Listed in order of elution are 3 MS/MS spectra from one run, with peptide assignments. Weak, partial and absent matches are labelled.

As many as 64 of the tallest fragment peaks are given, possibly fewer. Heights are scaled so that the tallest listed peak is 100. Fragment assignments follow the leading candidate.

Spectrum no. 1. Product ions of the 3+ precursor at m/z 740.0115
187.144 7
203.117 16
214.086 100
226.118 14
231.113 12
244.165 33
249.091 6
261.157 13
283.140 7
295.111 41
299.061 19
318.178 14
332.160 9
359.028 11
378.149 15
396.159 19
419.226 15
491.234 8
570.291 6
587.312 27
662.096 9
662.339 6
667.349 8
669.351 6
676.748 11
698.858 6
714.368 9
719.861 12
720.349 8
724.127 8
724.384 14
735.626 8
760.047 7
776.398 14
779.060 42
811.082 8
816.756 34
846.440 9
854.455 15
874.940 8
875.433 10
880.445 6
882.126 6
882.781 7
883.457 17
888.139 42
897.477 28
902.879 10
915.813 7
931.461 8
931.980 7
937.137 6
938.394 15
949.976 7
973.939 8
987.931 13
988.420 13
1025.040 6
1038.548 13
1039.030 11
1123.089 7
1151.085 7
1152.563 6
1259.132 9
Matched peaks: no ion series assigned
Top candidate: unknown
Neutral mass: 2217.013 Da

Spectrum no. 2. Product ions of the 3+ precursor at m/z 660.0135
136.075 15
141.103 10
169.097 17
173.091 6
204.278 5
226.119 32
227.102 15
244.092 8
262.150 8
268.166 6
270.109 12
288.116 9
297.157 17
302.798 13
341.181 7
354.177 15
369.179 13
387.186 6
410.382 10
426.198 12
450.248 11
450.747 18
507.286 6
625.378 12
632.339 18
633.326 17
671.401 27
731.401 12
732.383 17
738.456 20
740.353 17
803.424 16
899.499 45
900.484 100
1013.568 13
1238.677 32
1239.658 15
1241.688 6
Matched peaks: y(2) +SR at 262.150, y(5) +LQ[Deamidated]E at 633.326, y(6) +V at 732.383, y(7) +A at 803.424, y(8) +P at 900.484, y(8)²⁺ at 450.747, y(9) +L at 1013.568, y(9)²⁺ at 507.286, y(11) +PQ at 1238.677, b(3) +EAS at 288.116, b(4) +V at 387.186, b(8) at 740.353, b(3)-H2O at 270.109, b(4)-H2O at 369.179, b(5)-H2O at 426.198, a(2) at 173.091, internal-PA-CO at 141.103, internal-PA at 169.097, internal-QP at 226.119, internal-PAV at 268.166, internal-PAQ at 297.157, internal-SVGP at 341.181, internal-QPQ at 354.177
Top candidate: EASVGPAQPQLPAVLQ[Deamidated]ESR
Confidence: 85%
Mods: deamidation on Q16 | Taxon: Mus musculus | Neutral mass: 1977.019 Da

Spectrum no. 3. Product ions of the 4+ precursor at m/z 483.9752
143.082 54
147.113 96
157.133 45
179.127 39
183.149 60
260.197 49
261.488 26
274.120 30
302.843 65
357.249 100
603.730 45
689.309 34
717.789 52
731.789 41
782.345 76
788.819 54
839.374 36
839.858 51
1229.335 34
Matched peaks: y(1) +K at 147.113, y(2) +I at 260.197, y(3) +P at 357.249, y(3)²⁺ at 179.127, y(14)²⁺ at 839.374, b(2) +AA at 143.082, b(13)²⁺ at 731.789, b(14)²⁺ +N at 788.819
Top candidate: AAIDWFDGKEFSGNPIK plus a calcium ion in place of two protons (+37.947 Da), site not determined
Confidence: 40%
Neutral mass: 1931.872 Da

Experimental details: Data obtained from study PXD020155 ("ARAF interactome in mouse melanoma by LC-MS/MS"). Species: Mus musculus. Sample details: strain: NRAS-mutated mouse melanoma cells; material: cultured melanoma cells; medium: HAM F-12 with 10% fetal bovine serum; extract: anti-ARAF immunoprecipitation, on-bead tryptic digest. Protease: trypsin. MS instrument: Q Exactive HF-X | fragmentation: HCD.